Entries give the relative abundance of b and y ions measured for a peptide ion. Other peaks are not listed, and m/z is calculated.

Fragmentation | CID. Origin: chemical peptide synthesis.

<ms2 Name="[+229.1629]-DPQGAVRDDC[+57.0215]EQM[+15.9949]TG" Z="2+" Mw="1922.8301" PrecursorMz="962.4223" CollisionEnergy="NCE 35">
<mass_to_charge>345.197 452.181 534.785 570.308 592.299 613.742 627.330 672.314 677.772 698.367 736.836 741.254 790.327 797.435 800.865 856.281 874.383 924.906 971.308 1068.564 1127.409 1183.590 1226.478 1297.515 1354.536 1472.664 1579.648 1600.722</mass_to_charge>
<i>1000 10 80 50 270 10 40 30 40 80 260 60 50 110 390 30 200 100 10 220 50 330 20 20 60 50 860 20</i>
<ann>"b1" "y4" "b8^2+" "b3" "b9^2+" "y10^2+" "b4" "b10^2+" "y12^2+" "b5" "b11^2+" "y6" "y14^2+" "b6" "b12^2+" "y7" "b13^2+" "b14^2+" "y8" "b8" "y9" "b9" "y10" "y11" "y12" "b11" "y14" "b12"</ann>
</ms2>

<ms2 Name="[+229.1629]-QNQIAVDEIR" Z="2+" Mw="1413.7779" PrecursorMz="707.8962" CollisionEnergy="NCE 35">
<mass_to_charge>288.203 358.229 417.246 472.272 532.273 600.330 631.341 702.378 713.414 784.451 815.462 883.520 943.521 998.547 1057.564 1127.589 1240.673</mass_to_charge>
<i>680 140 700 90 60 330 60 110 110 240 100 240 60 1000 200 730 190</i>
<ann>"y2" "b1" "y3" "b2" "y4" "b3" "y5" "y6" "b4" "b5" "y7" "b6" "y8" "b7" "y9" "b8" "b9"</ann>
</ms2>

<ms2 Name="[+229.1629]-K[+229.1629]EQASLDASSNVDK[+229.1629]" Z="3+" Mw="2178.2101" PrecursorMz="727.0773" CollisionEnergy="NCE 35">
<mass_to_charge>294.218 358.739 376.276 422.768 458.287 491.303 501.803 558.345 587.428 590.371 615.858 651.377 694.893 704.414 716.471 738.409 791.446 795.430 844.529 878.478 902.478 915.566 949.515 1002.598 1064.542 1115.682 1177.626 1230.709 1264.658 1301.747 1335.695</mass_to_charge>
<i>10 70 390 100 110 310 220 190 20 150 1000 290 190 160 150 50 200 210 200 200 260 30 340 80 110 20 20 40 30 20 10</i>
<ann>"b1^2+" "b2^2+" "y1" "b3^2+" "b4^2+" "y2" "b5^2+" "b6^2+" "b1" "y3" "b7^2+" "b8^2+" "b9^2+" "y4" "b2" "b10^2+" "y5" "b11^2+" "b3" "y6" "b13^2+" "b4" "y7" "b5" "y8" "b6" "y9" "b7" "y10" "b8" "y11"</ann>
</ms2>

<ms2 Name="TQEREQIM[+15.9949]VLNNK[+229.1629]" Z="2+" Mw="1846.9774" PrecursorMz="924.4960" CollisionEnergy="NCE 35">
<mass_to_charge>359.156 376.276 386.683 443.225 482.278 490.319 515.257 566.277 602.850 604.362 622.819 644.300 667.371 679.840 717.446 745.422 772.358 809.943 816.514 873.972 885.442 963.549 1032.478 1076.634 1131.546 1244.630 1333.735 1358.673 1472.716 1489.836 1618.878</mass_to_charge>
<i>170 370 20 40 20 110 20 20 150 40 30 50 60 30 50 120 60 100 120 300 1000 70 60 60 40 30 40 60 140 170 20</i>
<ann>"b3" "y1" "b6^2+" "b7^2+" "y6^2+" "y2" "b4" "b9^2+" "y8^2+" "y3" "b10^2+" "b5" "y9^2+" "b11^2+" "y4" "y10^2+" "b6" "y11^2+" "y5" "y12^2+" "b7" "y6" "b8" "y7" "b9" "b10" "y9" "b11" "b12" "y10" "y11"</ann>
</ms2>

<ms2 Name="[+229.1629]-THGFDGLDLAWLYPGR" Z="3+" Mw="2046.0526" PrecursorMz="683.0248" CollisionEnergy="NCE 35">
<mass_to_charge>329.193 394.200 396.214 422.711 479.253 492.257 536.767 593.309 605.341 628.827 672.367 721.867 778.409 787.394 791.420 858.928 859.941 862.457 975.541 1072.526 1090.568 1256.647</mass_to_charge>
<i>286 32 48 63 79 1000 333 365 397 873 48 460 619 32 508 16 587 190 32 16 48 48</i>
<ann>"y3" "b5^2+" "y6^2+" "b6^2+" "b7^2+" "y4" "b8^2+" "b9^2+" "y5" "b10^2+" "b4" "b11^2+" "b12^2+" "b5" "y6" "y15^2+" "b13^2+" "y7" "y8" "b8" "y9" "b10"</ann>
</ms2>

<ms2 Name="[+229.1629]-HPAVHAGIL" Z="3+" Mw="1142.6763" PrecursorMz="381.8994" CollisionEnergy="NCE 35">
<mass_to_charge>132.102 184.118 245.186 268.163 367.229 373.245 386.227 389.235 421.745 450.256 506.798 535.319 609.372 634.387</mass_to_charge>
<i>72 24 36 36 313 24 48 193 72 1000 554 12 36 48</i>
<ann>"y1" "b1^2+" "y2" "b3^2+" "b1" "y4" "b5^2+" "y8^2+" "b6^2+" "b7^2+" "b8^2+" "b3" "y6" "b4"</ann>
</ms2>

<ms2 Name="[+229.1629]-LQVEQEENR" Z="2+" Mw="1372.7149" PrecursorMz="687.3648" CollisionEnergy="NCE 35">
<mass_to_charge>289.162 338.156 343.254 402.678 418.204 452.212 471.313 547.247 570.381 675.306 699.424 804.348 827.482 903.417 956.525 1031.475 1085.568 1199.611</mass_to_charge>
<i>660 10 410 10 390 20 600 60 500 430 700 300 360 420 810 590 1000 250</i>
<ann>"y2" "y5^2+" "b1" "y6^2+" "y3" "y7^2+" "b2" "y4" "b3" "y5" "b4" "y6" "b5" "y7" "b6" "y8" "b7" "b8"</ann>
</ms2>

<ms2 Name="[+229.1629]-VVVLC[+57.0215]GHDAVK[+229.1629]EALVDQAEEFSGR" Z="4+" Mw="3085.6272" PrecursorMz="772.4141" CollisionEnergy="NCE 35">
<mass_to_charge>319.172 329.239 428.307 466.241 497.789 519.728 527.375 546.325 555.302 569.262 589.339 590.821 595.283 603.318 613.018 625.804 636.341 640.460 650.713 661.323 683.736 698.362 722.078 724.326 725.844 744.048 764.764 788.443 795.363 800.490 816.399 818.984 831.458 854.094 857.512 874.472 883.505 887.116 904.473 919.024 920.139 923.422 952.505 954.007 971.512 975.566 989.526 994.571 1025.100 1038.449 1047.039 1082.614 1109.598 1115.569 1137.517 1144.079 1146.643 1250.601 1321.638 1450.681</mass_to_charge>
<i>20 40 50 90 120 40 130 240 410 40 430 300 120 50 1000 80 30 240 990 10 560 40 810 240 110 170 20 110 220 100 50 50 180 20 150 180 90 30 200 70 100 200 40 130 40 140 300 20 50 340 300 70 20 30 160 30 20 70 30 20</i>
<ann>"y3" "b1" "b2" "y4" "b7^2+" "y9^2+" "b3" "b11^3+" "b8^2+" "y10^2+" "b12^3+" "b9^2+" "y5" "y14^3+" "b13^3+" "y11^2+" "y15^3+" "b4" "b14^3+" "y12^2+" "b15^3+" "y17^3+" "b16^3+" "y6" "y13^2+" "y18^3+" "b17^3+" "b18^3+" "y7" "b5" "y20^3+" "b11^2+" "b19^3+" "y21^3+" "b6" "b20^3+" "b12^2+" "y22^3+" "y14^2+" "b13^2+" "y23^3+" "y8" "b22^3+" "y15^2+" "b23^3+" "b14^2+" "y16^2+" "b7" "b15^2+" "y9" "y17^2+" "b16^2+" "b8" "y18^2+" "y10" "y19^2+" "b17^2+" "y11" "y12" "y13"</ann>
</ms2>

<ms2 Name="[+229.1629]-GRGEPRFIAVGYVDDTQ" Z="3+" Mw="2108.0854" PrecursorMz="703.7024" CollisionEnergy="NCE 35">
<mass_to_charge>248.124 315.182 441.759 577.246 607.354 629.357 656.888 685.399 692.349 766.930 816.465 873.978 931.492 982.015 1480.743</mass_to_charge>
<i>74 370 74 37 111 111 259 222 333 444 593 593 1000 519 37</i>
<ann>"y2" "b4^2+" "b6^2+" "y5" "b9^2+" "b4" "b10^2+" "b11^2+" "y12^2+" "b12^2+" "b13^2+" "b14^2+" "b15^2+" "b16^2+" "y13"</ann>
</ms2>

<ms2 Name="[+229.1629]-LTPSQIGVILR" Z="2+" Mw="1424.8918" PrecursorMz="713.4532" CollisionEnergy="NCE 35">
<mass_to_charge>288.203 343.254 401.287 443.279 444.302 542.330 557.377 628.387 670.461 756.445 798.520 869.529 885.552 926.551 982.604 1025.619 1083.652 1138.703 1251.787</mass_to_charge>
<i>10 340 50 20 360 20 80 30 60 140 30 80 50 140 1000 210 590 130 140</i>
<ann>"y2" "b1" "y3" "y8^2+" "b2" "y10^2+" "y5" "b4" "y6" "b5" "y7" "b6" "y8" "b7" "y9" "b8" "y10" "b9" "b10"</ann>
</ms2>

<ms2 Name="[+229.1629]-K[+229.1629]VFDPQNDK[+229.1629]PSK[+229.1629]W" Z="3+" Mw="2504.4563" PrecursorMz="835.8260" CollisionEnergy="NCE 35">
<mass_to_charge>474.800 552.352 587.428 609.866 649.387 666.887 686.497 701.890 746.440 779.443 880.519 948.592 960.025 1103.698 1173.703 1402.773 1557.879</mass_to_charge>
<i>80 230 40 10 10 20 30 40 80 1000 50 570 10 50 40 80 30</i>
<ann>"b4^2+" "y5^2+" "b1" "y6^2+" "y3" "y7^2+" "b2" "b8^2+" "y4" "y9^2+" "b9^2+" "b4" "y12^2+" "y5" "b6" "b8" "y9"</ann>
</ms2>

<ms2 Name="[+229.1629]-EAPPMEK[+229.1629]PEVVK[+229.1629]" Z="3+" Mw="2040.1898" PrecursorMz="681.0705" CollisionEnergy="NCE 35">
<mass_to_charge>359.213 376.276 400.758 430.250 475.344 527.303 574.413 579.387 621.352 624.355 643.908 669.878 703.455 709.428 734.400 755.396 757.954 783.934 800.508 806.481 833.468 841.999 884.439 1157.766 1241.696</mass_to_charge>
<i>260 210 30 340 110 40 170 330 670 60 70 120 50 20 120 70 210 150 430 1000 130 410 160 20 20</i>
<ann>"b1" "y1" "y5^2+" "b2" "y2" "b3" "y3" "y6^2+" "b7^2+" "b4" "y7^2+" "b8^2+" "y4" "y8^2+" "b9^2+" "b5" "y9^2+" "b10^2+" "y5" "y10^2+" "b11^2+" "y11^2+" "b6" "y6" "b7"</ann>
</ms2>